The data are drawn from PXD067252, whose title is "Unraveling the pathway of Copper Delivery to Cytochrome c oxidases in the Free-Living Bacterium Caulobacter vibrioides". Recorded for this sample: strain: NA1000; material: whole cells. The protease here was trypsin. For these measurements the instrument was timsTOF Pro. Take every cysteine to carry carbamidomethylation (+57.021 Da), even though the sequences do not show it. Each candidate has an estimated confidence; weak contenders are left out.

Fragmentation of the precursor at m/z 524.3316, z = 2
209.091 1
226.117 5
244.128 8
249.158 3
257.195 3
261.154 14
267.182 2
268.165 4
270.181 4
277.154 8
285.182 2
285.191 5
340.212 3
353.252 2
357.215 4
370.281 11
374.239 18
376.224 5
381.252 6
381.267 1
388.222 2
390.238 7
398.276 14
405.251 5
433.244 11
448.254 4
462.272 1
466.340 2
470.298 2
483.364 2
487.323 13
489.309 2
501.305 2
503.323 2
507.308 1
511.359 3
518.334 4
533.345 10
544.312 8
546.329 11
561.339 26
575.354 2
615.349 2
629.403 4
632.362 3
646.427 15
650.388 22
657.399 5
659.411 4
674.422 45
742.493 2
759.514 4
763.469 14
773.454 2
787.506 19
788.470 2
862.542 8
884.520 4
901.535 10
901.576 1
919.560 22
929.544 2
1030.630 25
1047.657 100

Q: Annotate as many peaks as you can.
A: y2 261.15 | y3 374.24 | y4 487.32 | y5 650.39 | y6 763.47 | y7 862.54 | y8 919.56 | b3 285.19 | b4 398.28 | b5 561.34 | b6 674.42 | b7 787.51 | y2-NH3 244.13 | y3-NH3 357.22 | y4-NH3 470.30 | b3-H2O 267.18 | b3-NH3 268.17 | b4-NH3 381.25 | b5-NH3 544.31 | b6-NH3 657.40 | b8-NH3 884.52 | a3 257.20 | a4 370.28 | a5 533.35 | a6 646.43 | a7 759.51 | prec 1047.66 | int. IY-CO 249.16 | int. GVI 270.18 | int. IY 277.15 | int. VIY 376.22 | int. IYI 390.24 | int. GVIY 433.24 | int. VIYI 489.31 | int. IYII 503.32

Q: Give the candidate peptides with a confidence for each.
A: KGVIYIINK
Estimated confidence: 99%

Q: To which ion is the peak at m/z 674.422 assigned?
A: m/z 674.422 is b6: the first 6 residues (KGVIYI), charge 1+.

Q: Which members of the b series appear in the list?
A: b3, b4, b5, b6 and b7.

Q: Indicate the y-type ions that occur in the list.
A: y2, y3, y4, y5, y6, y7 and y8.